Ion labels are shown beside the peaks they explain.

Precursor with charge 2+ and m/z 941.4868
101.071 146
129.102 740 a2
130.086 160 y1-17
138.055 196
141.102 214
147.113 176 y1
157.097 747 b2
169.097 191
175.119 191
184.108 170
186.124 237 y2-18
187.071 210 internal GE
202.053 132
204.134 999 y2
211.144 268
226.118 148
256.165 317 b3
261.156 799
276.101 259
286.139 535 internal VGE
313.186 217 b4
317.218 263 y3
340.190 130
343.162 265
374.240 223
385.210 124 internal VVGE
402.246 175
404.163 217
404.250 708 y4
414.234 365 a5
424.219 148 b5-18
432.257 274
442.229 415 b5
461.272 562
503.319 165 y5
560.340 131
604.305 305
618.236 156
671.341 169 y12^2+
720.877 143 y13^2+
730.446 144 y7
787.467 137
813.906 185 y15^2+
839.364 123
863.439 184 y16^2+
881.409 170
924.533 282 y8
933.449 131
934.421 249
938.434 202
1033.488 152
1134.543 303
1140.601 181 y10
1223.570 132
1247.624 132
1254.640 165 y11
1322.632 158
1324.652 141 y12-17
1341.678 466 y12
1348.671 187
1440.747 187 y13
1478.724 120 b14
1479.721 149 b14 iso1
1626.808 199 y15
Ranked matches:
- GVVGEVSNSEH(cam)NLVSLGK (50%)
Neutral mass: 1880.959 Da

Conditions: Sample source (organism): Methylomonas sp. The sample: strain: DH-1; material: cells; medium: nitrate mineral salts medium with 20% methane. Digestion protease: trypsin. Which instrument and fragmentation? Q Exactive Plus and HCD.